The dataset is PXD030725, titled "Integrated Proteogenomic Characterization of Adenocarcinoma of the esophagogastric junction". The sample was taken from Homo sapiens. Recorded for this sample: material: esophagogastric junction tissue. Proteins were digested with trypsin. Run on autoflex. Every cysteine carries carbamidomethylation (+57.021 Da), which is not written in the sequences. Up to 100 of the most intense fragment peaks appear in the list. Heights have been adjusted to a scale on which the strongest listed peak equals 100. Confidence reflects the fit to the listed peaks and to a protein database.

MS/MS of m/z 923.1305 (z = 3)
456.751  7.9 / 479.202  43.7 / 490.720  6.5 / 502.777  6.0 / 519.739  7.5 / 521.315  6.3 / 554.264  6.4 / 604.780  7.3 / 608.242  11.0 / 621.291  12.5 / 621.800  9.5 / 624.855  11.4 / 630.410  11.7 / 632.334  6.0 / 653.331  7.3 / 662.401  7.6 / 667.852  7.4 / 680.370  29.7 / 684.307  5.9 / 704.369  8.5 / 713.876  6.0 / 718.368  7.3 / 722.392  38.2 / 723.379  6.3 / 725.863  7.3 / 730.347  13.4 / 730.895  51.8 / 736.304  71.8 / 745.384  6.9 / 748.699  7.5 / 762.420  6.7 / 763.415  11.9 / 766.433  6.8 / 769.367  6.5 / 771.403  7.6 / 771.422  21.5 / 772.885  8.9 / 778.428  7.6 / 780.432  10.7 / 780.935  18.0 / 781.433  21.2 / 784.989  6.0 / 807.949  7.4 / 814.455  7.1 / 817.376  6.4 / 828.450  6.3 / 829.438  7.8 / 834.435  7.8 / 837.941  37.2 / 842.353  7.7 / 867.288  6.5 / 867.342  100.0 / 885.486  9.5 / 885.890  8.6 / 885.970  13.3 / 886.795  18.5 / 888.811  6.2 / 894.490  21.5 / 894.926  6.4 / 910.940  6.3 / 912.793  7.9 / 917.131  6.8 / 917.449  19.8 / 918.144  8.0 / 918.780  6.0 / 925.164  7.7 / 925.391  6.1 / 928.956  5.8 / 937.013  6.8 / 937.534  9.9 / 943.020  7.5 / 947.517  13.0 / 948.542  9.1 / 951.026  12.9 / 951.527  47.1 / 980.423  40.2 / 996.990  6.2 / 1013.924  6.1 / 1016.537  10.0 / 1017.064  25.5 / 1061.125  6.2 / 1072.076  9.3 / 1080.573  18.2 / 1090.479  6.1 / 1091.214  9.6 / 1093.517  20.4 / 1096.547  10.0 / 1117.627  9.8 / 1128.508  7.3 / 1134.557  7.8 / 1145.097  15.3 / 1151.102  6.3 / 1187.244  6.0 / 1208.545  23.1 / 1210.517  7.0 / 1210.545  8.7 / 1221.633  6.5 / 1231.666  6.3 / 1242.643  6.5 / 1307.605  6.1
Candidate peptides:
  LIGQHLN(deam)GLGLNQTVDLLMQESGCR 0.95
PTMs: deamidation on N7
Calculated monoisotopic mass: 2766.3793 Da
Precursor mass error: -3.5 ppm
Matched intensity: 58%
Cleavages seen: 15 of 24
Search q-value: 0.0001
Observed mass: 2766.370 Da
Fragment annotation:
y(4)	479.202
y(8) 2+	490.720
b(10) 2+	502.777
y(10) 2+	604.780
y(5)	608.242
b(6)	662.401
b(13) 2+	680.370
b(14)-NH3 2+	722.392
b(14) 2+	730.895
y(6)	736.304
b(15)-H2O 2+	771.422
b(15) 2+	780.432
b(15) 2+ 13C	780.935
b(15) 2+ 13C2	781.433
y(14)-NH3 2+	817.376
b(16)-NH3 2+	829.438
b(8)	834.435
b(16) 2+	837.941
y(7)	867.342
b(17)-H2O 2+	885.486
b(17)-NH3 2+	885.970
b(17) 2+	894.490
y(16) 2+	910.940
p-H2O 3+	917.131
p-NH3 3+	917.449
b(9)	947.517
b(18) 2+	951.026
y(8)	980.423
b(19) 2+	1016.537
b(20)-NH3 2+	1072.076
b(20) 2+	1080.573
y(9)	1093.517
b(11)	1117.627
b(21) 2+	1145.097
y(10)	1208.545
b(12)	1231.666
y(11)	1307.605